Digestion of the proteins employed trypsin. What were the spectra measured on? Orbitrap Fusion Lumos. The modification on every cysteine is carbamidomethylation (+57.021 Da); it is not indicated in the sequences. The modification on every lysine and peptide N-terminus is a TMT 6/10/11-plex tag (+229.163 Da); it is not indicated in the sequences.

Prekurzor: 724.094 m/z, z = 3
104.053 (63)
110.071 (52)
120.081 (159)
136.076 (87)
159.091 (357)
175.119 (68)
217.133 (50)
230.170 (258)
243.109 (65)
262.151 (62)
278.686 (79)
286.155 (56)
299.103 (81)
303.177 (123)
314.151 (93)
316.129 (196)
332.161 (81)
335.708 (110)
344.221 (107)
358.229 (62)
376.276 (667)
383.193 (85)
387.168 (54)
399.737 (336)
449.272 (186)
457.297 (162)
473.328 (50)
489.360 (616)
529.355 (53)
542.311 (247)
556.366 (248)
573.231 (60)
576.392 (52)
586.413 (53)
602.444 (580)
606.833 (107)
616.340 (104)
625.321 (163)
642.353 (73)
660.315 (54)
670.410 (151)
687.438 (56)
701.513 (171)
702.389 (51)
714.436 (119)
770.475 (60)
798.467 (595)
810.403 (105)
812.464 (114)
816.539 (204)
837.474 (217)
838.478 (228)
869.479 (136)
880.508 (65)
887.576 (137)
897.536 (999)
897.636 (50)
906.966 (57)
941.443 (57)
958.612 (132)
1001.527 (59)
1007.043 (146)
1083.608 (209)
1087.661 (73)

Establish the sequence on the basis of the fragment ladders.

In neutral form, the 3+ precursor at m/z 724.094 has a mass of 2169.260 Da.

Reading the y ions from the C-terminus, with water plus a proton (19.018) as the start:
y1 376.276: +357.258 = K(+229.16)
y2 489.360: +113.084 = L/I
y3 602.444: +113.084 = L/I
y4 701.513: +99.069 = V
y5 816.539: +115.026 = D
y6 887.576: +71.037 = A
y7 958.612: +71.036 = A
y8 1087.661: +129.049 = E
MH+ minus the last y ion: 1082.61 = a gap of unknown composition

b ladder from the N-terminus, baseline proton = 1.007:
b1 358.229: +357.222 = Q with the terminal +229.16
b2 457.297: +99.068 = V
b3 556.366: +99.069 = V
b4 670.410: +114.044 = N
b5 798.467: +128.057 = Q
b6 897.536: +99.069 = V
b7 1083.608: +186.072 = W

The spectrum is assigned to QVVNQVWEAADVLIK, calculated mass 2169.256 Da. Telling L from I takes more than these masses.

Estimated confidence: 99%
What each peak is: 376.276: y1, 489.360: y2, 602.444: y3, 701.513: y4, 816.539: y5, 887.576: y6, 958.612: y7, 1087.661: y8, 358.229: b1, 457.297: b2, 556.366: b3, 670.410: b4, 798.467: b5, 897.536: b6, 1083.608: b7, 880.508: b6-NH3, 770.475: a5, 243.109: int(NQ), 286.155: int(VW), 316.129: int(WE), 387.168: int(WEA), 159.091: Imm-W, 230.170: cleaved tag